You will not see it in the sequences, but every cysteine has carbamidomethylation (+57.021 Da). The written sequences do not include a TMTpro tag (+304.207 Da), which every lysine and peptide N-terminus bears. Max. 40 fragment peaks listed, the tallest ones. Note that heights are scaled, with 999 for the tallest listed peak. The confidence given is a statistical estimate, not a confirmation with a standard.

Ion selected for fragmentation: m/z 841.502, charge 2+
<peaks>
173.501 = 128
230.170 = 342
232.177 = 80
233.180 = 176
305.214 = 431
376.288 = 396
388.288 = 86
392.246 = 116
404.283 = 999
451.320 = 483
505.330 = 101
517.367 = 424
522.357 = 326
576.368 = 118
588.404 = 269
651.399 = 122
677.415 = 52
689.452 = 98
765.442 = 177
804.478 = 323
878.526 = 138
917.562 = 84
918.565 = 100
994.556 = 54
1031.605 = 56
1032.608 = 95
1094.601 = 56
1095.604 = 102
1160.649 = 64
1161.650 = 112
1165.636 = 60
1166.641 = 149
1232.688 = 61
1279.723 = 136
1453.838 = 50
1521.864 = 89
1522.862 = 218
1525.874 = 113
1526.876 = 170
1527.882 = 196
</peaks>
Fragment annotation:
m/z 451.320: y1 +K
m/z 522.357: y2 +A
m/z 651.399: y3 +E
m/z 765.442: y4 +N
m/z 878.526: y5 +I
m/z 1094.601: y7 +TD
m/z 1165.636: y8 +A
m/z 404.283: b1 +V
m/z 517.367: b2 +I
m/z 588.404: b3 +A
m/z 689.452: b4 +T
m/z 804.478: b5 +D
m/z 917.562: b6 +I
m/z 1031.605: b7 +N
m/z 1160.649: b8 +E
m/z 505.330: y2-NH3
m/z 376.288: a1
m/z 305.214: whole tag
Rank 1: VIATDINEAK
Conf.: near certain, 99%
PTMs: only the fixed ones
Chemical formula: C62[13C]14H130N14[15N]4O23
Bond coverage: 9 of 9
From protein: Dehydrogenase/reductase SDR family member 6 (Bdh2, D4A1J4)
Protein positions: 33-42
Measured neutral mass: 1680.989 Da

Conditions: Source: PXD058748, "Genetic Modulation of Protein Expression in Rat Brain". Sample origin: Rattus norvegicus. Conditions of this sample: material: whole brain. The protease used was trypsin. Peptides were fragmented with HCD and the spectra were recorded on Orbitrap Fusion.